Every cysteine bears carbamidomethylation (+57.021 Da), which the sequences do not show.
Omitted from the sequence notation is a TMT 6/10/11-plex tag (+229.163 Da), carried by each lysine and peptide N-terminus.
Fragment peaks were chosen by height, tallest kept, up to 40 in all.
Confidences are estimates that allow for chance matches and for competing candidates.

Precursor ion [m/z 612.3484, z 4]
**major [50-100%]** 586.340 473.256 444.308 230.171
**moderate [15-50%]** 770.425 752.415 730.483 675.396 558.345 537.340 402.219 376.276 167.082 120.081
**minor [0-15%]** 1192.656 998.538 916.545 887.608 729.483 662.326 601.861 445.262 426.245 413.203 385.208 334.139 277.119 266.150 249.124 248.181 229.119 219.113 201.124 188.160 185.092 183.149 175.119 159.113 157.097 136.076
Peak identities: 376.276 is y1+ +K, 887.608 is y4+ +PGK, 444.308 is y4++, 537.340 is y6++ +GE, 601.861 is y7++ +E, 675.396 is y8++ +F, 402.219 is b2+ +GD, 473.256 is b3+ +A, 586.340 is b4+ +I, 770.425 is b6+ +PS, 998.538 is b8+ +VE, 752.415 is b6-H2O+, 445.262 is a3+, 558.345 is a4+, 157.097 is internal PS-CO, 167.082 is internal PS-H2O, 185.092 is internal PS, 201.124 is internal VE-CO, 229.119 is internal VE, 249.124 is internal FE-CO, 277.119 is internal FE, 334.139 is internal FEG, 413.203 is internal PSVE, 120.081 is immonium F, 230.171 is tag ion
Proposed sequence: GDAIPSVEVFEGEPGKK (firm)
Chemical formula: C102[13C]12H183N22[15N]3O33 | Monoisotopic mass: 2445.3724 Da | Precursor mass error: -3.2 ppm | Bonds covered: 10 of 16 | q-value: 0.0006 | From protein: Peroxiredoxin-5, mitochondrial (Prdx5, P99029) | Position in protein: 55-71 | Protein's organism: Mus musculus | Peptide ends: one end was not made by the enzyme | Order not shown by the fragments: G1-D2, P5-S6, V7-E8, G12-E13, P14-K16

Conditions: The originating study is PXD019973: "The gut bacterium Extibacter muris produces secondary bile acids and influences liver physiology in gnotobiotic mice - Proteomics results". The sample originates from Mus musculus. Liver lysed in urea/CHAPS buffer, desalted, TMT-10-plex labelled; nano-UPLC (C18, 150 min gradient) on Q Exactive HF; search against mouse UniProt in ProteomeDiscoverer 2.2. The sample: material: liver. The enzyme used for digestion was trypsin. Measurements were performed with Q Exactive HF as the instrument.